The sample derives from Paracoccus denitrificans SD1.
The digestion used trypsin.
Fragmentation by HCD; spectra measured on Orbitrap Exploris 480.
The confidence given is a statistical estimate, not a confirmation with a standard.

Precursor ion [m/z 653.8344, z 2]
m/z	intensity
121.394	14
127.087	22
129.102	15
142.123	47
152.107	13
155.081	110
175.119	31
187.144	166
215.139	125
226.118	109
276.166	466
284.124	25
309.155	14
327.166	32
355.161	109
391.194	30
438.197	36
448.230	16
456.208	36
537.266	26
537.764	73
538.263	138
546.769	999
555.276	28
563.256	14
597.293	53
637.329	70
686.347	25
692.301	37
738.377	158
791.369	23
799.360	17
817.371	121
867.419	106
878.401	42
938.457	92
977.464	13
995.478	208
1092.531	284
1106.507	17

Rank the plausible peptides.
ITPGAETVFDTR
Estimated probability: 99%

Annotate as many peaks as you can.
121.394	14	?
127.087	22	int. PG-CO
129.102	15	?
142.123	47	?
152.107	13	?
155.081	110	int. PG
175.119	31	y1+
187.144	166	a2+
215.139	125	b2+
226.118	109	int. PGA
276.166	466	y2+
284.124	25	?
309.155	14	?
327.166	32	int. TPGA
355.161	109	int. PGAE
391.194	30	y3+
438.197	36	?
448.230	16	?
456.208	36	int. PGAET
537.266	26	?
537.764	73	y10-H2O++
538.263	138	y4+
546.769	999	y10++
555.276	28	int. PGAETV
563.256	14	?
597.293	53	y11++
637.329	70	y5+
686.347	25	?
692.301	37	?
738.377	158	y6+
791.369	23	?
799.360	17	?
817.371	121	?
867.419	106	y7+
878.401	42	?
938.457	92	y8+
977.464	13	y9-H2O+
995.478	208	y9+
1092.531	284	y10+
1106.507	17	?